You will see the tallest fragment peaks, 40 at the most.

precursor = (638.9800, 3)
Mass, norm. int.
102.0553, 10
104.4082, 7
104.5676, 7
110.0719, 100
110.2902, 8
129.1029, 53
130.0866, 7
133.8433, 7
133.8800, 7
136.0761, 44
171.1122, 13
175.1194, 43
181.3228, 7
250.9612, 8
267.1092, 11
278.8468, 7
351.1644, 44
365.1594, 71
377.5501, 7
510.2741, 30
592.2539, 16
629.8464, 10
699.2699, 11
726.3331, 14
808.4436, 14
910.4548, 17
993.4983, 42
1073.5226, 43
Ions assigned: 110.0719 imm(H), 365.1594 b6²⁺, 136.0761 imm(Y), 175.1194 y1, 1073.5226 y9, 510.2741 y4, 910.4548 y8, 592.2539 b5, 726.3331 y6, 267.1092 b2, 102.0553 imm(E)
Best candidate: HEMPPHIYAITDTAYR 0.99
Modifications: none
Chemical formula: C86H127N23O25S
Calculated mass: 1913.9094 Da
Bonds covered: 8 of 15
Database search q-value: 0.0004
Protein match: Myosin-9 (MYH9, P35579)
Position in protein: 144-159
Taxon: Homo sapiens
Measured neutral mass: 1913.918 Da
Order taken from the database: H1-E2, M3-P5, A9-I10, T11-D12, T13-Y15

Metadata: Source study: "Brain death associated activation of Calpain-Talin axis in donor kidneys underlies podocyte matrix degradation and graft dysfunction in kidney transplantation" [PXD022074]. The sample was obtained from Homo sapiens. Sample details: run type: fraction series; material: kidney cortex biopsy, pooled; fraction: gel slice 05. Protein cleavage by trypsin. Spectrometer: Q Exactive HF.